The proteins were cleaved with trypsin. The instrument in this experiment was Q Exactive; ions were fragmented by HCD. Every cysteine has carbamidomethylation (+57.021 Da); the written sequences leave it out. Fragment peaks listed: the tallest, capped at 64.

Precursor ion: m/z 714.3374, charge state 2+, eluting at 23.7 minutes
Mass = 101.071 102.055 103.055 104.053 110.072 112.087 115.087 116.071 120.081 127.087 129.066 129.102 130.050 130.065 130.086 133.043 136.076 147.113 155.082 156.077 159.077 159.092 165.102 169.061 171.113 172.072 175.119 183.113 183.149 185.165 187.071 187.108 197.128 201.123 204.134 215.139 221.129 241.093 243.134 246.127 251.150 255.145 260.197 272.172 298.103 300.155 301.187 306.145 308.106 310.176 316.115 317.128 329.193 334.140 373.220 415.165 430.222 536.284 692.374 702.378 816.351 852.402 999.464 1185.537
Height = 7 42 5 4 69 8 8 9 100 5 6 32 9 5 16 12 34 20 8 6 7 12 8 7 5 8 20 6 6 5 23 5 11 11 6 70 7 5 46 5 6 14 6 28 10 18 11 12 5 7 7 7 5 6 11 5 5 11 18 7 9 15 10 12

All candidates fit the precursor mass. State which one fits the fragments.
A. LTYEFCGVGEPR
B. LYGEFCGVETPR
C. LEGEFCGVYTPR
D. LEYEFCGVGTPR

(C)
Per candidate, the matched b and y ions number 3 for A, 3 for B, 10 for C and 5 for D.

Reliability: 99%
Assigned peaks: 175.119 y1, 272.172 y2, 373.220 y3, 536.284 y4, 692.374 y6, 852.402 y7, 999.464 y8, 1185.537 y10, 243.134 b2, 300.155 b3, 255.145 y2-NH3, 215.139 a2, 159.077 internal-EG-CO, 169.061 internal-EG-H2O, 187.071 internal-EG, 298.103 internal-EGE-H2O, 308.106 internal-FC, 316.115 internal-EGE, 317.128 internal-CGV, 334.140 internal-GEF, 102.055 Imm-E, 112.087 Imm-R-NH3, 120.081 Imm-F, 133.043 Imm-C(cam), 136.076 Imm-Y